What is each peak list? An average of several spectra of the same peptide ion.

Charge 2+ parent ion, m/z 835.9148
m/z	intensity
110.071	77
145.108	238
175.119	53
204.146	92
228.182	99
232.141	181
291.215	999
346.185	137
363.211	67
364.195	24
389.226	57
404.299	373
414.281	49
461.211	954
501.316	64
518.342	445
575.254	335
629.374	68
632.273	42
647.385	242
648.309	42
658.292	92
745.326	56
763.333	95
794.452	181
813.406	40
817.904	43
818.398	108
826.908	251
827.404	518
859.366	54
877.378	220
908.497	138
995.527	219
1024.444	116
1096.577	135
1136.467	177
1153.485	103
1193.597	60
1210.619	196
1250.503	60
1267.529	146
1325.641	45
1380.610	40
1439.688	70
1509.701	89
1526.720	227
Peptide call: [iTRAQ4plex]-SNDNTSNFENIK[iTRAQ4plex] 0.99
Calculated mass: 1669.8151 Da; Explained intensity: 87%; Cleavages seen: 11 of 11; Order taken from the database: none
Fragment matches:
110.071	77	n/a
145.108	238	tag ion
175.119	53	n/a
204.146	92	a1+
228.182	99	n/a
232.141	181	b1+
291.215	999	y1+
346.185	137	b2+
363.211	67	n/a
364.195	24	n/a
389.226	57	n/a
404.299	373	y2+
414.281	49	n/a
461.211	954	b3+
501.316	64	y3-NH3+
518.342	445	y3+
575.254	335	b4+
629.374	68	y4-H2O+
632.273	42	n/a
647.385	242	y4+
648.309	42	n/a
658.292	92	b5-H2O+
745.326	56	b6-H2O+
763.333	95	b6+
794.452	181	y5+
813.406	40	n/a
817.904	43	n/a
818.398	108	n/a
826.908	251	prec-H2O++
827.404	518	prec-NH3++
859.366	54	b7-H2O+
877.378	220	b7+
908.497	138	y6+
995.527	219	y7+
1024.444	116	b8+
1096.577	135	y8+
1136.467	177	b9-NH3+
1153.485	103	b9+
1193.597	60	y9-NH3+
1210.619	196	y9+
1250.503	60	b10-NH3+
1267.529	146	b10+
1325.641	45	y10+
1380.610	40	b11+
1439.688	70	y11+
1509.701	89	n/a
1526.720	227	n/a

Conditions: Sample origin: Plasmodium falciparum. Fragmentation type: HCD.